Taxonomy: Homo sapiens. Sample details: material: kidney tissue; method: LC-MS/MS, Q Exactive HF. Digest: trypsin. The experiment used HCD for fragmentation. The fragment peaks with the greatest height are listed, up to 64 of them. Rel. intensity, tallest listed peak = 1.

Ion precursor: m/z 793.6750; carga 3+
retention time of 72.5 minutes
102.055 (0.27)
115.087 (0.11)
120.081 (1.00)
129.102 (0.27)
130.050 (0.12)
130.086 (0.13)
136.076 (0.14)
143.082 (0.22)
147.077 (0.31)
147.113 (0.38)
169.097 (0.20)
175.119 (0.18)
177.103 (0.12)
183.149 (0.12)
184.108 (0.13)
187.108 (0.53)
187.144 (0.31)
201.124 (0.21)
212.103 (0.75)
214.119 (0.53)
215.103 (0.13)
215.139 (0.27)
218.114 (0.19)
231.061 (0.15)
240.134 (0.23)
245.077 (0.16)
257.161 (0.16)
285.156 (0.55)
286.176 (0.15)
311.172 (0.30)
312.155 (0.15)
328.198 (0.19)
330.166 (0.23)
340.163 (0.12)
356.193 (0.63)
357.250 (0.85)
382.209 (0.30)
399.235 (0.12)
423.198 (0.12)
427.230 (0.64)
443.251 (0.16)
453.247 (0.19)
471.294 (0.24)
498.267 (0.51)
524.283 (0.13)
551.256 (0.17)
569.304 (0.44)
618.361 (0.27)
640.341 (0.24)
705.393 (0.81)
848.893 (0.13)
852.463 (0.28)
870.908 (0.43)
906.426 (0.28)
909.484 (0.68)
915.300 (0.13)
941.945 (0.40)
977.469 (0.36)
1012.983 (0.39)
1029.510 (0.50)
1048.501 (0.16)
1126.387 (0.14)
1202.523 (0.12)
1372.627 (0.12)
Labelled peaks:
102.055,Imm-E
120.081,Imm-F
129.102,y1-H2O
130.086,y1-NH3
147.113,y1
187.108,a2
215.103,b2
311.172,internal-VPN
312.155,b3
340.163,internal-PNQ
357.250,y3
423.198,internal-PNPN
471.294,y4
551.256,internal-PNPNQ
618.361,y5
705.393,y6
852.463,y7
909.484,y8
Top candidate: DVPNPNQDDDDDEGFSFNPLK via the M+1 peak
Estimated confidence: 90%
Lower-ranked matches: none in contention
Formula: C101H144N26O41
Theoretical neutral mass: 2376.9982 Da
Intensity explained: 35%
Bond coverage: 9 of 20
Precursor neutral mass: 2378.003 Da (M+1 peak)
Residues whose order the peaks leave open: D1-V2, N4-E13, P19-L20